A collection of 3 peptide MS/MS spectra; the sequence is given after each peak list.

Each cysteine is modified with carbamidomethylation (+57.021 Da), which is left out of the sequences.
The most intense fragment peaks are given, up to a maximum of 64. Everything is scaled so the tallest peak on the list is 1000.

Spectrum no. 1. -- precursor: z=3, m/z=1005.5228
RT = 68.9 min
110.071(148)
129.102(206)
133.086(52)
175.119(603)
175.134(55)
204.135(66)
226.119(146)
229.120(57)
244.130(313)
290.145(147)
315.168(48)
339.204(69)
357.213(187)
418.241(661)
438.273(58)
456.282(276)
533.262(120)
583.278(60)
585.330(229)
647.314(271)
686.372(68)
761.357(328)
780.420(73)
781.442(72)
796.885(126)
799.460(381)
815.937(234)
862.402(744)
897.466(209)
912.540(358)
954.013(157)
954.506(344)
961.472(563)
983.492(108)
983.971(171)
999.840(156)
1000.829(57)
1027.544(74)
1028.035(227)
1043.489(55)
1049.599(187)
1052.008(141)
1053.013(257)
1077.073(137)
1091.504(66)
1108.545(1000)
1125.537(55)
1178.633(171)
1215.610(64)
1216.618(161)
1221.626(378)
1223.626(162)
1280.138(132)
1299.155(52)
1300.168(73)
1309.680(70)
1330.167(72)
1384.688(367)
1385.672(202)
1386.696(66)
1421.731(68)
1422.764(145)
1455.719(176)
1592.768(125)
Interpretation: KDLVETLLHEMIHAYLFVTNNDKDR (0.99)
Formula: C134H212N36O41S
Measured neutral mass: 3013.547 Da
Order taken from the database: K1-D2
Ions assigned: 110.07 (H immonium); 175.12 (y1); 226.12 (b2-H2O); 229.12 (int(DL)); 244.13 (b2); 290.15 (y2); 315.17 (int(VTN)); 339.20 (b3-H2O); 357.21 (b3); 418.24 (y3); 438.27 (b4-H2O); 456.28 (b4); 533.26 (y4); 585.33 (b5); 647.31 (y5); 686.37 (b6); 761.36 (y6); 780.42 (b13^2); 781.44 (b7-H2O); 796.89 (y13^2); 799.46 (b7); 815.94 (b14^2); 862.40 (y7); 897.47 (b15^2); 912.54 (b8); 954.01 (b16^2); 961.47 (y8); 983.49 (y16^2); 999.84 (prec-NH3^3); 1027.54 (b17^2); 1043.49 (y17-NH3^2); 1049.60 (b9); 1052.01 (y17^2); 1077.07 (b18^2); 1091.50 (y9-NH3); 1108.55 (y9); 1178.63 (b10); 1215.61 (y20^2); 1221.63 (y10); 1280.14 (y21^2); 1299.16 (b22^2); 1309.68 (b11); 1384.69 (y11); 1422.76 (b12); 1455.72 (y12); 1592.77 (y13)

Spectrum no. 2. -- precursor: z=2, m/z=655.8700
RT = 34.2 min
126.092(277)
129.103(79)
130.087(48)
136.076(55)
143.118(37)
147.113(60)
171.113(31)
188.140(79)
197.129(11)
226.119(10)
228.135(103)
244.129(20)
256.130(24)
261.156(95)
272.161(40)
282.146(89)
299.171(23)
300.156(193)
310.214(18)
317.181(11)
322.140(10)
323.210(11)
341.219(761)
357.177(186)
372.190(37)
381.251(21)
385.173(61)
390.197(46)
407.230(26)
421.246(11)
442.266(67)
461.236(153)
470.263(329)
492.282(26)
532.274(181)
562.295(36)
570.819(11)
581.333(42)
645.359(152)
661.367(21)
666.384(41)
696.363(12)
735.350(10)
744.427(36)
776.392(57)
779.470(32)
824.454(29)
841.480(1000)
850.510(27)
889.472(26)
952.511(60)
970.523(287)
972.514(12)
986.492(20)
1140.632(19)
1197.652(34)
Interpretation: LGK[+42.0106]EPVLAAENK (0.85) or [+42.0106]-LGKEPVLAAENK (0.15)
The peaks do not settle the modification site.
Formula: C58H99N15O19
Measured neutral mass: 1309.725 Da
Order taken from the database: none
Ions assigned, taking the likeliest candidate: 126.09 (K(ac)-NH3 immonium); 129.10 (y1-H2O); 130.09 (y1-NH3); 143.12 (a2); 147.11 (y1); 171.11 (b2); 197.13 (int(PV)); 228.14 (int(GK[+42.0106])); 244.13 (y2-NH3); 261.16 (y2); 272.16 (int(K[+42.0106]E-CO)); 282.15 (int(K[+42.0106]E-H2O)); 300.16 (int(K[+42.0106]E)); 310.21 (int(PVL)); 323.21 (b3-H2O); 341.22 (b3); 357.18 (int(GK[+42.0106]E)); 372.19 (y3-H2O); 381.25 (int(PVLA)); 390.20 (y3); 421.25 (y8^2); 442.27 (a4); 461.24 (y4); 470.26 (b4); 532.27 (y5); 570.82 (y10^2); 581.33 (int(PVLAAE)); 645.36 (y6); 666.38 (b6); 744.43 (y7); 779.47 (b7); 824.45 (y8-NH3); 841.48 (y8); 850.51 (b8); 952.51 (y9-H2O); 970.52 (y9); 1140.63 (y10); 1197.65 (y11)

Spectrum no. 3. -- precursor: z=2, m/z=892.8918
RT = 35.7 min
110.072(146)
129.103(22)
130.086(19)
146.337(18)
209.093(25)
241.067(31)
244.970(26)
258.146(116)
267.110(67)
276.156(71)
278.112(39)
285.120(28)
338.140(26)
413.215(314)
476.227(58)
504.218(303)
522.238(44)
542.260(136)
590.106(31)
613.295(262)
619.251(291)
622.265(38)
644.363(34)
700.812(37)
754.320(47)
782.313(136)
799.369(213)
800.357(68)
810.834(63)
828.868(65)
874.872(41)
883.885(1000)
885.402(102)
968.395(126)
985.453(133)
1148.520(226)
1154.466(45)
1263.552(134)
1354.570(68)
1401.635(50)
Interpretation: EPSAHDYWWAEHQ[+0.9840]K (0.99)
Formula: C82H105N21O25
Measured neutral mass: 1783.769 Da
Order taken from the database: E1-A4, Q13-K14
Ions assigned: 110.07 (H immonium); 129.10 (y1-H2O); 130.09 (y1-NH3); 209.09 (b2-H2O); 258.15 (y2-H2O); 267.11 (int(EH)); 276.16 (y2); 413.22 (y3); 504.22 (b5-H2O); 522.24 (b5); 542.26 (y4); 613.30 (y5); 619.25 (b6-H2O); 622.27 (b10^2); 700.81 (y10^2); 782.31 (b7-H2O); 799.37 (y6); 810.83 (b13-H2O^2); 883.89 (prec-H2O^2); 968.40 (b8-H2O); 985.45 (y7); 1148.52 (y8); 1154.47 (b9-H2O); 1263.55 (y9); 1354.57 (b11-H2O)

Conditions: This sample is of Homo sapiens origin. Protease for the digest: trypsin. The fragments were produced by HCD.